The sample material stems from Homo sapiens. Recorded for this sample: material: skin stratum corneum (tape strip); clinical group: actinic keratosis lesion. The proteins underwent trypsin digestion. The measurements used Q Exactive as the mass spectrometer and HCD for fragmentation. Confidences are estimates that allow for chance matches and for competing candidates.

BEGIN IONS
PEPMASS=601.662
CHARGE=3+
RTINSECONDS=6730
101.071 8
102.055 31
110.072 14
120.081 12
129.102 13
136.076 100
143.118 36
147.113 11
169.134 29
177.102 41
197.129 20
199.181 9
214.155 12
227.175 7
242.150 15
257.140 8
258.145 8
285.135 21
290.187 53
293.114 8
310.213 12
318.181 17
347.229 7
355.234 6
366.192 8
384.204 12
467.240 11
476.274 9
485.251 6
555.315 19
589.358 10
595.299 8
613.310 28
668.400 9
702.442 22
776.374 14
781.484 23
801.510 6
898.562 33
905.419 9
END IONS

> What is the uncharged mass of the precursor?
Result 1801.964 Da; calc: (m/z − 1.00728) × 3.

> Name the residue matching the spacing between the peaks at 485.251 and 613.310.
Spacing 128.059 -> glutamine (Q), residue mass 128.059.

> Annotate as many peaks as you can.
mz,ion
147.113,y1 +K
347.229,y3 +SL
476.274,y4 +E
589.358,y5 +I
702.442,y6 +L
801.510,y7 +V
898.562,y8 +P
285.135,b2 +HF
384.204,b3 +V
485.251,b4 +T
613.310,b5 +Q
776.374,b6 +Y
905.419,b7 +E
129.102,y1-H2O
366.192,b3-H2O
467.240,b4-H2O
595.299,b5-H2O
257.140,a2
169.134,internal PV-CO
197.129,internal PV
199.181,internal LI-CO
227.175,internal LI
293.114,internal YE
310.213,internal PVL
101.071,immonium Q
102.055,immonium E
110.072,immonium H
120.081,immonium F
136.076,immonium Y

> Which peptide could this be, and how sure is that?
{"HFVTQYEPVLIESLK": 0.99}